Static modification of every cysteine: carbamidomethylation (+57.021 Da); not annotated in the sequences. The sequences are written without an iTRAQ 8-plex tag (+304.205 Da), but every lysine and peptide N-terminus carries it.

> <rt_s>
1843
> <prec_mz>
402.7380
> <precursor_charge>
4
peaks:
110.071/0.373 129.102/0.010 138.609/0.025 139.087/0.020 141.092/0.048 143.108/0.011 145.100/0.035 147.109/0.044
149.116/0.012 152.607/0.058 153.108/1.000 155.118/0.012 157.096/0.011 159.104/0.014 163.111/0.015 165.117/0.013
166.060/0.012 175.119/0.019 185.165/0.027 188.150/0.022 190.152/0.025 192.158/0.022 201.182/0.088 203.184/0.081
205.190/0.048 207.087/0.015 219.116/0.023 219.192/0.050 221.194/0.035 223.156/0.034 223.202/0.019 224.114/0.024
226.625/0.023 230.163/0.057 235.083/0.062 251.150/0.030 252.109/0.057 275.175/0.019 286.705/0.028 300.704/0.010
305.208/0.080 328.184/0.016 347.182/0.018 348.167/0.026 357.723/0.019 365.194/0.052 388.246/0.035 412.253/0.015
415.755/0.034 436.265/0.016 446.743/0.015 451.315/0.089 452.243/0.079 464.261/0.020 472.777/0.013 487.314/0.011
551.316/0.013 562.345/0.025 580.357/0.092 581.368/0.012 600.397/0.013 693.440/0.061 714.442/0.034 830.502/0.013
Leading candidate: M[+15.9949]VINHLEK
P(correct): 99%
Formula: C57[13C]14H122N18[15N]2O19S
From protein: T-complex protein 1 subunit theta (CCT8, A0A452F2N4)
Protein positions: 55-62
Protein's organism: Capra hircus
Measured neutral mass: 1606.923 Da
Interpreted peaks: 110.071 (imm H), 365.194 (internal-INH), 415.755 (y4²⁺), 451.315 (y1), 452.243 (b1), 464.261 (y5-NH3²⁺), 472.777 (y5²⁺), 487.314 (b2-CH4SO), 551.316 (b2), 562.345 (y2-H2O), 580.357 (y2), 600.397 (b3-CH4SO), 693.440 (y3), 714.442 (b4-CH4SO), 830.502 (y4)

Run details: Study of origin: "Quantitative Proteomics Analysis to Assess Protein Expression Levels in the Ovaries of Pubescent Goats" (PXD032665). The sample was prepared from Capra hircus. Conditions of this sample: strain: Anhui white goat; material: ovary; itraq mix: prepubertal and pubertal ovaries. Peptides were generated by digestion with trypsin. Which instrument? Q Exactive HF.